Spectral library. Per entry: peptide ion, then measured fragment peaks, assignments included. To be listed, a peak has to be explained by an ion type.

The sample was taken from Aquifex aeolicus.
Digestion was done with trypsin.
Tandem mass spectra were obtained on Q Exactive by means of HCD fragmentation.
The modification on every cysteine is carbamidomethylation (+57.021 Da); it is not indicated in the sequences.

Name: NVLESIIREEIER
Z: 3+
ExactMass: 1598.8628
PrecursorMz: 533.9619
│ m/z │ Relative │ Ion │
│ 693.883 │ 100 │ y11^2+ │
│ 186.124 │ 45 │ a2 │
│ 637.341 │ 32 │ y10^2+ │
│ 572.820 │ 20 │ y9^2+ │
│ 214.119 │ 11 │ b2 │
│ 175.119 │ 11 │ y1 │
│ 743.418 │ 4 │ y12^2+ │
│ 628.339 │ 4 │ y10-H2O^2+ │
│ 628.832 │ 3 │ y10-NH3^2+ │
│ 1127.606 │ 3 │ y9-NH3 │
│ 327.204 │ 3 │ b3 │
│ 417.246 │ 3 │ y3 │
│ 684.880 │ 2 │ y11-H2O^2+ │
│ 529.305 │ 2 │ y8^2+ │
│ 472.762 │ 2 │ y7^2+ │
│ 215.139 │ 2 │ internal LE-CO │
│ 243.133 │ 2 │ internal LE │
│ 927.488 │ 2 │ y7-NH3 │
│ 675.333 │ 2 │ y5 │
│ 814.408 │ 2 │ y6-NH3 │
│ 546.289 │ 1 │ y4 │
│ 330.165 │ 1 │ internal LES │
│ 416.219 │ 1 │ y6^2+ │
│ 656.363 │ 1 │ b6 │
Est. probability: 99%

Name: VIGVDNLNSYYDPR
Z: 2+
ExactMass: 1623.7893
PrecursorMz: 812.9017
│ m/z │ Relative │ Ion │
│ 272.171 │ 100 │ y2 │
│ 185.165 │ 23 │ a2 │
│ 914.400 │ 16 │ y7 │
│ 1412.640 │ 16 │ y12 │
│ 270.181 │ 16 │ b3 │
│ 1256.556 │ 15 │ y10 │
│ 213.160 │ 11 │ b2 │
│ 800.354 │ 8 │ y6 │
│ 1141.514 │ 6 │ y9 │
│ 1027.477 │ 5 │ y8 │
│ 341.254 │ 5 │ a4 │
│ 175.119 │ 4 │ y1 │
│ 581.294 │ 3 │ b6-NH3 │
│ 713.324 │ 3 │ y5 │
│ 385.208 │ 2 │ internal IGVD │
│ 550.262 │ 2 │ y4 │
│ 255.145 │ 2 │ y2-NH3 │
│ 387.199 │ 2 │ y3 │
│ 711.401 │ 2 │ b7 │
│ 343.160 │ 2 │ internal DNL │
│ 1355.624 │ 2 │ y11 │
│ 694.371 │ 2 │ b7-NH3 │
│ 254.161 │ 2 │ y2-H2O │
│ 157.097 │ 1 │ internal GV │
│ 369.249 │ 1 │ b4 │
│ 230.076 │ 1 │ internal DN │
│ 386.165 │ 1 │ internal GVDN │
│ 228.135 │ 1 │ internal NL │
Est. probability: 99%

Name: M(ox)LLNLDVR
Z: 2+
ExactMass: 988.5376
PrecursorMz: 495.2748
│ m/z │ Relative │ Ion │
│ 274.187 │ 100 │ y2 │
│ 233.131 │ 76 │ a2 │
│ 729.422 │ 71 │ y6 │
│ 175.119 │ 50 │ y1 │
│ 616.341 │ 41 │ y5 │
│ 374.211 │ 29 │ b3 │
│ 261.125 │ 23 │ b2 │
│ 158.092 │ 15 │ y1-NH3 │
│ 389.212 │ 14 │ y3 │
Est. probability: 99%

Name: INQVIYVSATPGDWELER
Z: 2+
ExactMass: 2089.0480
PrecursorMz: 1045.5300
│ m/z │ Relative │ Ion │
│ 1260.582 │ 100 │ y11 │
│ 1522.714 │ 75 │ y13 │
│ 1001.469 │ 69 │ y8 │
│ 356.192 │ 53 │ b3 │
│ 455.261 │ 51 │ b4 │
│ 1359.654 │ 49 │ y12 │
│ 1635.807 │ 45 │ y14 │
│ 1102.518 │ 34 │ y9 │
│ 732.364 │ 28 │ y5 │
│ 1173.550 │ 27 │ y10 │
│ 228.134 │ 19 │ b2 │
│ 342.176 │ 16 │ internal NQV │
│ 731.407 │ 16 │ b6 │
│ 243.109 │ 13 │ internal NQ │
│ 438.234 │ 10 │ b4-NH3 │
│ 568.343 │ 9 │ b5 │
│ 175.120 │ 7 │ y1 │
│ 427.267 │ 7 │ a4 │
│ 1734.868 │ 7 │ y15 │
│ 813.451 │ 6 │ b7-NH3 │
│ 830.476 │ 6 │ b7 │
│ 376.220 │ 6 │ internal VIY │
│ 341.218 │ 6 │ internal QVI │
│ 714.388 │ 5 │ b6-NH3 │
│ 1242.580 │ 5 │ y11-H2O │
│ 200.139 │ 5 │ a2 │
│ 339.168 │ 5 │ b3-NH3 │
│ 847.402 │ 4 │ y6 │
│ 417.248 │ 3 │ y3 │
Est. probability: 99%

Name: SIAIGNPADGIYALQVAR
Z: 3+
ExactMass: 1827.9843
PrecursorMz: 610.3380
│ m/z │ Relative │ Ion │
│ 820.467 │ 100 │ y7 │
│ 173.128 │ 68 │ a2 │
│ 657.404 │ 52 │ y6 │
│ 586.368 │ 52 │ y5 │
│ 201.123 │ 41 │ b2 │
│ 272.160 │ 33 │ b3 │
│ 473.282 │ 30 │ y4 │
│ 1105.596 │ 29 │ y10 │
│ 990.568 │ 20 │ y9 │
│ 345.225 │ 18 │ y3 │
│ 896.451 │ 15 │ b10 │
│ 175.119 │ 14 │ y1 │
│ 157.134 │ 13 │ internal IA-CO │
│ 284.124 │ 13 │ internal PAD │
│ 1273.682 │ 13 │ y12 │
│ 556.311 │ 12 │ b6 │
│ 637.350 │ 11 │ y12^2+ │
│ 185.128 │ 10 │ internal IA │
│ 246.156 │ 10 │ y2 │
│ 171.113 │ 10 │ internal IG │
│ 341.145 │ 8 │ internal PADG │
│ 242.150 │ 8 │ internal LQ │
│ 878.434 │ 7 │ b10-H2O │
│ 235.107 │ 7 │ internal YA │
│ 385.246 │ 7 │ b4 │
│ 1176.623 │ 7 │ y11 │
│ 933.546 │ 6 │ y8 │
│ 410.738 │ 6 │ y7^2+ │
│ 228.135 │ 6 │ internal QV │
│ 207.113 │ 6 │ internal YA-CO │
│ 356.194 │ 6 │ internal AIGN │
│ 1010.533 │ 5 │ b11 13C │
│ 454.229 │ 5 │ internal PADGI │
│ 1009.527 │ 5 │ b11 │
│ 169.097 │ 5 │ internal PA │
│ 313.186 │ 4 │ internal ALQ │
│ 538.301 │ 4 │ b6-H2O │
│ 285.157 │ 4 │ internal IGN │
│ 456.255 │ 3 │ y4-NH3 │
│ 628.834 │ 3 │ y12-NH3^2+ │
Est. probability: 99%